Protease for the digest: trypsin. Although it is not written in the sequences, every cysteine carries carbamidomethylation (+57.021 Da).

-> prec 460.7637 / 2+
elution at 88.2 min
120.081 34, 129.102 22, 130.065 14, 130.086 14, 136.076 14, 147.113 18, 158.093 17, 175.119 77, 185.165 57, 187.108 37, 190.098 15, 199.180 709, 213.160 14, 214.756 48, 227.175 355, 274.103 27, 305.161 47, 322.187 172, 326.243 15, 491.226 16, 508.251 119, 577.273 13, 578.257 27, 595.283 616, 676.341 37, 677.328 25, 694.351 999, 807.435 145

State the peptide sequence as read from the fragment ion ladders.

Precursor m/z 460.7637, charge 2+, neutral mass 919.513 Da.

y ions read from the C-terminal end; the starting point is water plus a proton (19.018):
y1 175.119: +156.101 = R
y2 322.187: +147.068 = F
y(n) 508.251: +186.064 = a gap that may be W, or A + D, or E + G (this step gives no order)
y(n) 595.283: +87.032 = S
y(n) 694.351: +99.068 = V
y(n) 807.435: +113.084 = L/I
Taking the last y ion from MH+ leaves 113.09 = L/I

b series, reading in from the N-terminus, initial value a proton (1.007):
b2 227.175: +226.168 = a mass that would fit L/I + L/I
b3 326.243: +99.068 = V

That gives LLVS<gap 186.064>FR; these steps do not settle the rest. Mass does not tell L from I, so L stands for either.

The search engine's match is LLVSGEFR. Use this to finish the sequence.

The gap of 186.064 is GE, calculated 186.064.
The peptide's calculated mass is 919.513 Da.

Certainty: firm
Peak assignments: 175.119 y(1) | 322.187 y(2) | 508.251 y(4) | 595.283 y(5) | 694.351 y(6) | 807.435 y(7) | 227.175 b(2) | 326.243 b(3) | 158.093 y(1)-17 | 305.161 y(2)-17 | 491.226 y(4)-17 | 577.273 y(5)-18 | 578.257 y(5)-17 | 676.341 y(6)-18 | 677.328 y(6)-17 | 199.180 a(2) | 185.165 int. LV-28 | 187.108 int. VS | 213.160 int. LV | 274.103 int. SGE | 120.081 imm F